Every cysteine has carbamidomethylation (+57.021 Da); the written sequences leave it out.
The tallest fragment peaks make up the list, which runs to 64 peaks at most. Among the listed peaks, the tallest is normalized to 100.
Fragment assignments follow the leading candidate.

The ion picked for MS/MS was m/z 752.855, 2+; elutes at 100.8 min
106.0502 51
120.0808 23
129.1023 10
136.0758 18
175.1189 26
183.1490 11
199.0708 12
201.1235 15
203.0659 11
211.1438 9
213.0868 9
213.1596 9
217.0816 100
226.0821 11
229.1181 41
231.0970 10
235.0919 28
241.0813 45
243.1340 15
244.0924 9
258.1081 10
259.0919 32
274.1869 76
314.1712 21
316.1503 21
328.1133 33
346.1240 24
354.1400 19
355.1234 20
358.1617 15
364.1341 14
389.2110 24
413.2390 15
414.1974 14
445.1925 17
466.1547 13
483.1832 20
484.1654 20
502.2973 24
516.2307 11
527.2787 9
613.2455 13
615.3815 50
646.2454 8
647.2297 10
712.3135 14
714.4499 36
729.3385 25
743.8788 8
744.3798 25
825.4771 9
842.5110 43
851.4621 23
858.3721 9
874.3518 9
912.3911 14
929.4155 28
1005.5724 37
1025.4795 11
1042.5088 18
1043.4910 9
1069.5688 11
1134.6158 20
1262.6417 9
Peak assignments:
- 106.0502: y(1)
- 203.0659: b(2)
- 217.0816: y(2)-H2O
- 235.0919: y(2)
- 314.1712: internal LEA
- 316.1503: b(3)
- 346.1240: y(3)-H2O
- 358.1617: internal DLE
- 364.1341: y(3)
- 413.2390: internal VEAL
- 414.1974: internal EANV
- 445.1925: b(4)
- 516.2307: b(5)
- 613.2455: b(6)-NH3
- 712.3135: b(7)-NH3
- 729.3385: b(7)
- 858.3721: b(8)
- 912.3911: b(9)-NH3
- 929.4155: b(9)
- 1025.4795: b(10)-NH3
- 1042.5088: b(10)
- 1043.4910: y(10)-NH3
Top hit: SDLEANVEALVEES, 99%
Monoisotopic mass: 1503.6940 Da
Intensity explained: 36%
Bond coverage: 11 of 13
Protein's organism: Homo sapiens
Termini: one end was not made by the enzyme
Residues whose order the peaks leave open: S1-D2, N6-V7

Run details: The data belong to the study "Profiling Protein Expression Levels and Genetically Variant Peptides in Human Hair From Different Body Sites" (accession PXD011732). Sampled organism(s): Homo sapiens. The proteins underwent trypsin digestion. Fragmentation by HCD; spectra measured on Q Exactive.